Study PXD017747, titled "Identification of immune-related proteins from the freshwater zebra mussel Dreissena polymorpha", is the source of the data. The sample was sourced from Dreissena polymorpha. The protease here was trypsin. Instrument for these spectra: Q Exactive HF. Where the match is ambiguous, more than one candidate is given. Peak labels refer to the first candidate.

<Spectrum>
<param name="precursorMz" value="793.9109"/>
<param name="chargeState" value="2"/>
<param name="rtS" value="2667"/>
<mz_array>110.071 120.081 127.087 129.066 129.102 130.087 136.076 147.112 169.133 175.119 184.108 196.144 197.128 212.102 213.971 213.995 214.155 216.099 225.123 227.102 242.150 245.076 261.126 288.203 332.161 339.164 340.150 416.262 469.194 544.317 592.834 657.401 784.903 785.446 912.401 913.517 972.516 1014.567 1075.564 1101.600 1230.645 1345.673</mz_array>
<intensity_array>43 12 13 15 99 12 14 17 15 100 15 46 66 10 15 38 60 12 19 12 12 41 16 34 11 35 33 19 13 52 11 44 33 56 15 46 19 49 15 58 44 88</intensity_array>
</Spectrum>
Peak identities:
ion	m/z
y1	175.119
y2	288.203
y3	416.262
y4	544.317
y5	657.401
y7	913.517
y8	1014.567
y9	1101.600
y10	1230.645
y11	1345.673
b2	242.150
b2-NH3	225.123
b3-H2O	339.164
b3-NH3	340.150
b4-NH3	469.194
b8-H2O	912.401
a2	214.155
precursor-H2O^2	784.903
internal DE	245.076
Plausible peptides:
- QLDESTQQIQQLR, probability 0.99
Chemical formula: C65H111N21O25
Monoisotopic mass: 1585.8060 Da